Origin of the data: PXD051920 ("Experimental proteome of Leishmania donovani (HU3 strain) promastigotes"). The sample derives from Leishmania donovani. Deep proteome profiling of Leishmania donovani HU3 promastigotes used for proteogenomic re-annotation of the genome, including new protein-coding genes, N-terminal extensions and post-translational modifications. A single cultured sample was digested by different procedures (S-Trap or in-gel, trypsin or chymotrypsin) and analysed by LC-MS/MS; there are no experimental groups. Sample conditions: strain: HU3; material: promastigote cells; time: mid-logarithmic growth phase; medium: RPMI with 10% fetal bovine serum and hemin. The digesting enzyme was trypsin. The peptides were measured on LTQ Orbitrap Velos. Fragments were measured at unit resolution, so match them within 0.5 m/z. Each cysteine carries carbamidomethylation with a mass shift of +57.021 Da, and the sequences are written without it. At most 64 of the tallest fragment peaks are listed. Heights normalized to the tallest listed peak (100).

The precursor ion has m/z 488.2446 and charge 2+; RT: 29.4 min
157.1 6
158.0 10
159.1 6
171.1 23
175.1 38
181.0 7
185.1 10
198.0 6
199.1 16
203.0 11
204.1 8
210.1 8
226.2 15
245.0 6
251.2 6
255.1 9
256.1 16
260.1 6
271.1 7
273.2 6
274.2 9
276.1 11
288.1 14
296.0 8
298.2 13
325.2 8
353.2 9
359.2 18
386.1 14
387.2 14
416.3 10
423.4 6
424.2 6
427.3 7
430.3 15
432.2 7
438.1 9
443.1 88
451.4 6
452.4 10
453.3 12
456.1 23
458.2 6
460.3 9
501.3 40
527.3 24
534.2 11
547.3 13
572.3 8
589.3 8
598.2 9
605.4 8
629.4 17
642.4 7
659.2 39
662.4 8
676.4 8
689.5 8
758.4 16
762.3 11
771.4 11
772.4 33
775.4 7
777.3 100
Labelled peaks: 175.1 -> y1 +R | 276.1 -> y2 +T | 432.2 -> y4 +GV | 547.3 -> y5 +D | 274.2 -> y5^2+ | 662.4 -> y6 +D | 777.3 -> y7 +D | 199.1 -> b2 +VV | 157.1 -> y1-H2O | 181.0 -> b2-H2O | 296.0 -> b3-H2O | 171.1 -> a2
Possible identities:
#1 VVDDDGVTR, 99%
Mods: none; Chemical formula: C39H66N12O17; Monoisotopic mass: 974.4669 Da; Precursor mass error: +7.9 ppm; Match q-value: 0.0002; Measured neutral mass: 974.475 Da; Residues the ladder does not order: G6-V7